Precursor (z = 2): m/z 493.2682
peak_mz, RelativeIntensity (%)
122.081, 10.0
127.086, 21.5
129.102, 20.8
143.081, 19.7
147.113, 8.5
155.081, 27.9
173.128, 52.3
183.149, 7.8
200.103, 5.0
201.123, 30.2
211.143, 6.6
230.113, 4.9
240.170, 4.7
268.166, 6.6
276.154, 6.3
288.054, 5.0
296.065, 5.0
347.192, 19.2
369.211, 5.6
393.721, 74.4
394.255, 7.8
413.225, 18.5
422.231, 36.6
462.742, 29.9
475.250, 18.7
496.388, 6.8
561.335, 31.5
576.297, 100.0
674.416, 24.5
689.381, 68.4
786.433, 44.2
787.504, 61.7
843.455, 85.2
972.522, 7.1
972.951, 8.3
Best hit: AAGPLTQAEK, confident, 99%
PTMs: none | Chemical formula: C42H72N12O15 | Precursor error: -2.2 ppm | Share of listed intensity explained: 68% | Backbone bonds with an ion: 8 of 9 | Protein: Dynamin (SS50377_14011, V6LP58) | Residues: 627-636
Peak identities: [(127.086, "int. GP-CO"), (129.102, "y1-H2O"), (143.081, "b2"), (147.113, "y1"), (155.081, "int. GP"), (183.149, "int. PL-CO"), (200.103, "b3"), (211.143, "int. PL"), (230.113, "int. TQ"), (268.166, "int. GPL"), (276.154, "y2"), (347.192, "y3"), (369.211, "int. GPLT"), (393.721, "y7++"), (413.225, "y8-H2O++"), (422.231, "y8++"), (475.250, "y4"), (576.297, "y5"), (689.381, "y6"), (786.433, "y7"), (843.455, "y8")]

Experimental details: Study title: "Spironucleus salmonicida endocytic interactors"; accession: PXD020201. Species sampled: Spironucleus salmonicida. The sample: extract: native anti-HA co-immunoprecipitation eluate. Proteolysis was carried out with trypsin. Measurements were performed with Orbitrap Fusion Lumos as the instrument.